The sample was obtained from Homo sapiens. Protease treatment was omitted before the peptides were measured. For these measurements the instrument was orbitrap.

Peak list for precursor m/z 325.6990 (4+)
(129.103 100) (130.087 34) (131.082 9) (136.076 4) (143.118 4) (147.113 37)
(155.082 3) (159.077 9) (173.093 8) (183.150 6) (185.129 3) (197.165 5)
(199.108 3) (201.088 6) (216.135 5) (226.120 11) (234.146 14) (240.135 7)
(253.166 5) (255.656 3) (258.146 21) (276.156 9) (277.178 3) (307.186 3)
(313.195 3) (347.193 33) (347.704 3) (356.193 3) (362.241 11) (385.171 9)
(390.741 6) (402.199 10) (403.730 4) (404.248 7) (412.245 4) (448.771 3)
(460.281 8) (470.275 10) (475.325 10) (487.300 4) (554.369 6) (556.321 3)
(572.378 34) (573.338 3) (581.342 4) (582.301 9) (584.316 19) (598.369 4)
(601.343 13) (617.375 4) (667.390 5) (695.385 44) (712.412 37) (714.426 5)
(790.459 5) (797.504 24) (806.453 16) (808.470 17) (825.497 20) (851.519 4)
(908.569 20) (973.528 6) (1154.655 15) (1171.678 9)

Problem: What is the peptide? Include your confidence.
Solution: KIREANKLAEK [99%]

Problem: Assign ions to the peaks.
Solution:
147.113: y1
276.156: y2
347.193: y3
460.281: y4
1171.678: y10
598.369: b5
712.412: b6
129.103: y1-H2O
130.087: y1-NH3
258.146: y2-H2O
1154.655: y10-NH3
255.656: b4-NH3++
581.342: b5-NH3
695.385: b6-NH3
347.704: b6-H2O++
412.245: b7-NH3++
470.275: internal IREA
Probably mixed in: KSADPLKSK (3+, m/z 325.19): b2 216.135, y2 234.146, y3 362.241, b4 402.199, y4 475.325, y5 572.378